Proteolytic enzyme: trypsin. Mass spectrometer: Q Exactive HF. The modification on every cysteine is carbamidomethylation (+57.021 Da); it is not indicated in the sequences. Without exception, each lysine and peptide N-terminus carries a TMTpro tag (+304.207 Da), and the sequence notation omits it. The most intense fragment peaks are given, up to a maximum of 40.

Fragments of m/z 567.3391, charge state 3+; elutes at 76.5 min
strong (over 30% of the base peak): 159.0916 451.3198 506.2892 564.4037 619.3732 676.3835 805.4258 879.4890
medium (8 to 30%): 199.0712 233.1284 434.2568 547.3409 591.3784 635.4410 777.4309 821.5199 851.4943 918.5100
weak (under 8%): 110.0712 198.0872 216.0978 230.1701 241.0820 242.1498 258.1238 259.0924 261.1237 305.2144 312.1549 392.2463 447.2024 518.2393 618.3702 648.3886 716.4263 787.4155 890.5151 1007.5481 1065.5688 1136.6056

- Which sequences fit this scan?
  SNIPYWAIK 99%

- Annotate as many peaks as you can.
  159.0916 (immonium W) | 233.1284 (internal PY-CO) | 258.1238 (internal WA) | 261.1237 (internal PY) | 305.2144 (whole tag) | 392.2463 (b1+) | 447.2024 (internal PYW) | 451.3198 (y1+) | 506.2892 (b2+) | 518.2393 (internal PYWA) | 564.4037 (y2+) | 591.3784 (a3+) | 619.3732 (b3+) | 635.4410 (y3+) | 716.4263 (b4+) | 821.5199 (y4+) | 851.4943 (a5+) | 879.4890 (b5+) | 1065.5688 (b6+) | 1136.6056 (b7+)

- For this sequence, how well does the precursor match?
  theoretical_mz=567.3391; error=0.0 ppm.

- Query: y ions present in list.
  y1, y2, y3 and y4.

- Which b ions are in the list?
  b1, b2, b3, b4, b5, b6 and b7.

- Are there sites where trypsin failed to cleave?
  Count: 0.